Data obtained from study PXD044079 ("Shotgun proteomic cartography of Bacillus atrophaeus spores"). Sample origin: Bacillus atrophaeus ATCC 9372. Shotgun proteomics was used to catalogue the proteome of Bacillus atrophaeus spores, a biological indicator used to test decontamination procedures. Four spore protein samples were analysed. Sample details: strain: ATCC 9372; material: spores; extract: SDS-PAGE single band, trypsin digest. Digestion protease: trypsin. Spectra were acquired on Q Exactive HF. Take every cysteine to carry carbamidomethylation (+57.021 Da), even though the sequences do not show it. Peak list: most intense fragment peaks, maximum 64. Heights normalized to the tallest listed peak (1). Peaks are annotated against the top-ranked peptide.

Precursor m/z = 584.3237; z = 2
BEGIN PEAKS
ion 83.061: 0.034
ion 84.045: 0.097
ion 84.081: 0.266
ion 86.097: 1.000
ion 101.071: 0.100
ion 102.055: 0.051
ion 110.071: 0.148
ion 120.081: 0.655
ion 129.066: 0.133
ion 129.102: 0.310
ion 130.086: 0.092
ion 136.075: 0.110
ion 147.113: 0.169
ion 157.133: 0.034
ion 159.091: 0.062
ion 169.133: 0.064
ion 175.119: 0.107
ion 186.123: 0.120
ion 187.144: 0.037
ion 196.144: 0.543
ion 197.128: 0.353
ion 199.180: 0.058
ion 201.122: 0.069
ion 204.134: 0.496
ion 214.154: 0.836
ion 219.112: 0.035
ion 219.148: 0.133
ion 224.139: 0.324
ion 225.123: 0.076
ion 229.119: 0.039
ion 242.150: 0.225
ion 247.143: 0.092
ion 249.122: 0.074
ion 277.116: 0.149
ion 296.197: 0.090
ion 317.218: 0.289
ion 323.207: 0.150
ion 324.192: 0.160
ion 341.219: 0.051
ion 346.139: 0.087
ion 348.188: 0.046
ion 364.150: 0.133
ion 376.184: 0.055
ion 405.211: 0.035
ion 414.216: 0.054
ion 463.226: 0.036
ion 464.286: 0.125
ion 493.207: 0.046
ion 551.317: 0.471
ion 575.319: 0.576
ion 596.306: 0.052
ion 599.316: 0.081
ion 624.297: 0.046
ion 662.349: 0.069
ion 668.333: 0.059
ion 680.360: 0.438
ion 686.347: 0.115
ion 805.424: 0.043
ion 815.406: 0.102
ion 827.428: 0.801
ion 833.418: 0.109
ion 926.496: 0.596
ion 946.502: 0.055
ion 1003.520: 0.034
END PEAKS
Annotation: 147.11 [y1]; 204.13 [y2]; 317.22 [y3]; 464.29 [y4]; 551.32 [y5]; 680.36 [y6]; 827.43 [y7]; 414.22 [y7^2]; 926.50 [y8]; 242.15 [b2]; 341.22 [b3]; 129.10 [y1-H2O]; 130.09 [y1-NH3]; 186.12 [y2-H2O]; 662.35 [y6-H2O]; 405.21 [y7-H2O^2]; 224.14 [b2-H2O]; 225.12 [b2-NH3]; 323.21 [b3-H2O]; 324.19 [b3-NH3]; 599.32 [b5-H2O]; 686.35 [b6-H2O]; 833.42 [b7-H2O]; 946.50 [b8-H2O]; 1003.52 [b9-H2O]; 101.07 [a1]; 214.15 [a2]; 575.32 [prec-H2O^2]; 219.15 [int VF-CO]; 247.14 [int VF]; 249.12 [int FE-CO]; 277.12 [int FE]; 346.14 [int FES-H2O]; 348.19 [int SFL]; 364.15 [int FES]; 376.18 [int VFE]; 84.05 [imm. E-H2O]; 84.08 [imm. K-NH3]; 86.10 [imm. L/I]; 102.06 [imm. E]; 120.08 [imm. F]
Matches:
1) QIVFESFLGK, very strong
Calculated monoisotopic mass: 1166.6336 Da; Error: -0.6 ppm; Matched intensity: 81%; Measured neutral mass: 1166.633 Da